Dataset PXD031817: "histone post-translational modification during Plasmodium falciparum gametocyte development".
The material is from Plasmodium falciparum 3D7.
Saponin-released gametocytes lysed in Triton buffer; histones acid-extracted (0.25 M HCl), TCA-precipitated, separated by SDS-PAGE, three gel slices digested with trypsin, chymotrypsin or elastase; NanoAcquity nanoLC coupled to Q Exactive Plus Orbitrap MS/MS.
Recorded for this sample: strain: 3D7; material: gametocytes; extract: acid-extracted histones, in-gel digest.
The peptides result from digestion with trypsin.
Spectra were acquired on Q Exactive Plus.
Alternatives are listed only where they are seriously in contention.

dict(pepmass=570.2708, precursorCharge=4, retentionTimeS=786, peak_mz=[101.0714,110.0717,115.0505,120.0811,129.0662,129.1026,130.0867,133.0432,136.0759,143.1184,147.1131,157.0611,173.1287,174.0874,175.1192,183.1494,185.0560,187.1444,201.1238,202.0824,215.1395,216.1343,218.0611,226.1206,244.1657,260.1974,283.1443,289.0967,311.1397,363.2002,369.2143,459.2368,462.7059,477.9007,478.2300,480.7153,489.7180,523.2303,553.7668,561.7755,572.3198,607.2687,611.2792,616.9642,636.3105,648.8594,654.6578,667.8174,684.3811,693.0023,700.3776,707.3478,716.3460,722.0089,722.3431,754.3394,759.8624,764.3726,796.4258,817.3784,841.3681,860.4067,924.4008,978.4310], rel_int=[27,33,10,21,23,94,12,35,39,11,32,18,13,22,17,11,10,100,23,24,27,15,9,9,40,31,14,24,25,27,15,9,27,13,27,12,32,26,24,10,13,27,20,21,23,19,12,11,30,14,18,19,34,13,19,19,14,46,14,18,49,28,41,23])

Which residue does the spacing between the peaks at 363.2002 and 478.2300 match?
Spacing 115.0298 -> aspartate (D), residue mass 115.0269.

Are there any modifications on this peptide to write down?
No modification to report.

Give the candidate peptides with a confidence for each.
NSDISKDSPIDKHSFEDSTR - 99%

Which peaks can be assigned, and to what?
{"immonium H": 110.0717, "immonium F": 120.0811, "a2": 174.0874, "y1": 175.1192, "b2-17": 185.0560, "b2": 202.0824, "y3": 363.2002, "y12^3": 477.9007, "y4": 478.2300, "y8-18^2": 480.7153, "y8^2": 489.7180, "y9^2": 553.7668, "y5": 607.2687, "y10^2": 611.2792, "y16^3": 616.9642, "y17^3": 654.6578, "y11^2": 667.8174, "y18^3": 693.0023, "y12-18^2": 707.3478, "y12^2": 716.3460, "y19^3": 722.0089, "y19^3 M+1": 722.3431, "y6": 754.3394, "y13^2": 759.8624, "y14^2": 817.3784, "y7": 841.3681, "y8": 978.4310}

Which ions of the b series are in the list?
b2.

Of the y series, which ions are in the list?
y1, y3, y4, y5, y6, y7, y8, y9, y10, y11, y12, y13, y14, y16, y17, y18 and y19.

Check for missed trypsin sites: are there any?
The enzyme failed to cut after K6 and K12, giving a count of 2.